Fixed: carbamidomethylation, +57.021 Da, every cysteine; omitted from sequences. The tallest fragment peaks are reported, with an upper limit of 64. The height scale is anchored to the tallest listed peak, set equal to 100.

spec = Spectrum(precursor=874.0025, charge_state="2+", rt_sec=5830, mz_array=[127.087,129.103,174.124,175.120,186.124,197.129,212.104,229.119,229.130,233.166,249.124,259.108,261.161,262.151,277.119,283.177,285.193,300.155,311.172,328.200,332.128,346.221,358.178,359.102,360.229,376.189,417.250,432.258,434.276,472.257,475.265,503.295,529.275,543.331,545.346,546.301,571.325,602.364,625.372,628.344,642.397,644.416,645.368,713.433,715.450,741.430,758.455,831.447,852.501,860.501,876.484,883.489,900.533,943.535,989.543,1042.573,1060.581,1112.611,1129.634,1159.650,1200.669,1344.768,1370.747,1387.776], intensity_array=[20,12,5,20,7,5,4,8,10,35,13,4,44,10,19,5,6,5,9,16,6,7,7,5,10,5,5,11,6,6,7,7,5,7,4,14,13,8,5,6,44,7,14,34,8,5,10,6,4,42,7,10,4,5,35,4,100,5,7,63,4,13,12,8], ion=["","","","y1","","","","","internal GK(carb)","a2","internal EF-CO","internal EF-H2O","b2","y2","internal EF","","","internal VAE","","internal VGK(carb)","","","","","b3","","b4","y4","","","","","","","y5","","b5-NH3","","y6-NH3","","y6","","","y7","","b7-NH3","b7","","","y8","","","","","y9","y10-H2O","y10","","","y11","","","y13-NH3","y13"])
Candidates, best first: {"FLVGK(carb)VAEFAPIAVSR": "good"}
Modifications: carbamylation on K5 | Error: +4.4 ppm | Matched intensity: 68% | Bonds covered: 13 of 15 | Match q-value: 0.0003 | Neutral mass: 1745.990 Da | Residues whose order the peaks leave open: F1-L2, A13-V14

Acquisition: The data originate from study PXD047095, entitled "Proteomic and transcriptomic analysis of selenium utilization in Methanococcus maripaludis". This one is from Methanococcus maripaludis. Experimental condition: strain: JJ (DSM 2067); genome: CP026606; material: cells; medium: McSe medium. Protease: trypsin. Instrument: Q Exactive, HCD.